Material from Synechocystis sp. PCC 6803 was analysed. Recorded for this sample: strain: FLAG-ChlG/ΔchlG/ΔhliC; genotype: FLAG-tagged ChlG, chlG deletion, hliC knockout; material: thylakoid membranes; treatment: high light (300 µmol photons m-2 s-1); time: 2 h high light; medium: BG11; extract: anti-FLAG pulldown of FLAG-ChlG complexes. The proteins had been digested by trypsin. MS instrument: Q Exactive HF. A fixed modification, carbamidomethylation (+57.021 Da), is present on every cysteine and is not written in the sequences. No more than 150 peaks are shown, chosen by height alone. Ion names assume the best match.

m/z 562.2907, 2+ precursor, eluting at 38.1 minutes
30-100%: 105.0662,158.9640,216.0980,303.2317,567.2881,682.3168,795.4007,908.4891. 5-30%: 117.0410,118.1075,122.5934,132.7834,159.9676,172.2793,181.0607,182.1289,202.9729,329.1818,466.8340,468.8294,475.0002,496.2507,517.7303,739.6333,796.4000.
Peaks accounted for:
y4	496.2507
y5	567.2881
y6	682.3168
y7	795.4007
y8	908.4891
b2	216.0980
b3	329.1818
y7 iso1	796.4000
Likeliest peptide: SQLIDATYGR (prob. 0.99)
Elemental formula: C48H78N14O17; Calculated mass: 1122.5669 Da; Precursor error: -0.1 ppm; Explained intensity: 52%; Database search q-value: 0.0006; Species: Synechocystis sp.